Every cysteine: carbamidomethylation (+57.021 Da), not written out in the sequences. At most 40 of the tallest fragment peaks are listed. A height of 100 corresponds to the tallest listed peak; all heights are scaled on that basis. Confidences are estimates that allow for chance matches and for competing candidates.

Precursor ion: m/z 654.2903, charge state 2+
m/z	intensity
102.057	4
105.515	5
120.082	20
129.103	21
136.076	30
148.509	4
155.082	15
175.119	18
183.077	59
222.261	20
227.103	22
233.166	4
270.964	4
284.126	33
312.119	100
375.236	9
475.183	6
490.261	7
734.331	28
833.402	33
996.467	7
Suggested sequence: [+27.9949]-GPEYVEDDSIR
Reliability: fairly high
Mods: formylation on the N-terminus
Formula: C55H82N14O23
Error: -1.3 ppm
Bond coverage: 7 of 10
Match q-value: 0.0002
From protein: Biotin carboxylase (SMACR_09567, A0A8S8ZG96)
Taxon: Sordaria macrospora
Peak identities: 102.057 immonium E | 136.076 immonium Y | 155.082 a2 | 175.119 y1 | 183.077 b2 | 227.103 internal PE | 284.126 a3 | 312.119 b3 | 375.236 y3 | 475.183 b4 | 490.261 y4 | 734.331 y6 | 833.402 y7 | 996.467 y8

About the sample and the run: Sample origin: Sordaria macrospora. Sample conditions: material: mycelium, biotin affinity-enriched proteins; medium: Biomalt maize medium. Proteolysis was carried out with trypsin. MS instrument: Q Exactive HF. Fragments with a clear isotope pattern were recalculated as singly charged ions.